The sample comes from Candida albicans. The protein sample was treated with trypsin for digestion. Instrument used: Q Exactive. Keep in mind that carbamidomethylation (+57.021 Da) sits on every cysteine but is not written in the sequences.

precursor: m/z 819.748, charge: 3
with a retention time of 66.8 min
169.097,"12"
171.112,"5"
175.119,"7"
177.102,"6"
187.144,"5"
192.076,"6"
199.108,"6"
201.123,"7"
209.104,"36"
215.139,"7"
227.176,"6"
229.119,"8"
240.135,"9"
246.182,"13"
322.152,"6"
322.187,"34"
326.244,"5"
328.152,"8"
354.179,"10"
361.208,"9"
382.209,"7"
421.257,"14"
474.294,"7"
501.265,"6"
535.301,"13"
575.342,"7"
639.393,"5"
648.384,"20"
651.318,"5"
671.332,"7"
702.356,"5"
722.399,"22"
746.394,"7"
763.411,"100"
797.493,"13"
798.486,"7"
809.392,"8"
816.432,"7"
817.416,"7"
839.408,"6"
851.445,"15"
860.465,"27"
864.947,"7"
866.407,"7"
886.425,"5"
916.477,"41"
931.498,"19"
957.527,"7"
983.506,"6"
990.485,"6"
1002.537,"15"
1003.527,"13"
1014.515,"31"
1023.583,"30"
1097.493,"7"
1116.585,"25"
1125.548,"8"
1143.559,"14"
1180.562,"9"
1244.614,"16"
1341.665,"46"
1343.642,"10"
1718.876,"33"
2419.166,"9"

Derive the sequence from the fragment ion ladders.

The 3+ precursor ion, m/z 819.748, has neutral mass 2456.222 Da.

y ions read from the C-terminal end; the starting point is water plus a proton (19.018):
y2 246.182: +227.164 = a mass that would fit K + V
y3 361.208: +115.026 = D
y4 474.294: +113.086 = L/I
y5 575.342: +101.048 = T
y7 851.445: +276.103 = a mass that would fit E + F
y8 1014.515: +163.070 = Y
y9 1143.559: +129.044 = E
y10 1244.614: +101.055 = T
y11 1341.665: +97.051 = P
From the final y ion to the full peptide (MH+): 1115.56 = residues left unassigned

b ladder (N-terminus first), start = proton (1.007):
b2 209.104: +208.097 = a mass that would fit A + H
b3 322.187: +113.083 = L/I
b4 421.257: +99.070 = V
b5 535.301: +114.044 = N
b6 648.384: +113.083 = L/I
b7 763.411: +115.027 = D
b8 860.465: +97.054 = P
b9 931.498: +71.033 = A
b10 1002.537: +71.039 = A
b11 1116.585: +114.048 = N

That gives <208.097>LVNLDPAANPTEY<276.103>TLD<227.164>; these steps do not settle the rest. L = Leu or Ile.

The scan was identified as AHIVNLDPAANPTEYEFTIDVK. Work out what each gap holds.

Gap 208.097 -> AH (208.096)
Gap 276.103 -> EF (276.111)
Gap 227.164 -> VK (227.163)
Whole peptide: calculated 2456.222 Da, measured 2456.222.

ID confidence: very strong
Peak labels: y2 at 246.18 | y3 at 361.21 | y4 at 474.29 | y5 at 575.34 | y7 at 851.45 | y8 at 1014.52 | y9 at 1143.56 | y10 at 1244.61 | y11 at 1341.67 | y11++ at 671.33 | b2 at 209.10 | b3 at 322.19 | b4 at 421.26 | b5 at 535.30 | b6 at 648.38 | b7 at 763.41 | b7++ at 382.21 | b8 at 860.47 | b9 at 931.50 | b10 at 1002.54 | b11 at 1116.59 | y9-H2O at 1125.55 | y15-NH3++ at 839.41 | b7-NH3 at 746.39 | internal-PA at 169.10 | internal-PT-CO at 171.11 | internal-TI-CO at 187.14 | internal-PT at 199.11 | internal-LD-CO at 201.12 | internal-TI at 215.14 | internal-LD at 229.12 | internal-PAA at 240.14 | internal-PTE at 328.15 | internal-PAAN at 354.18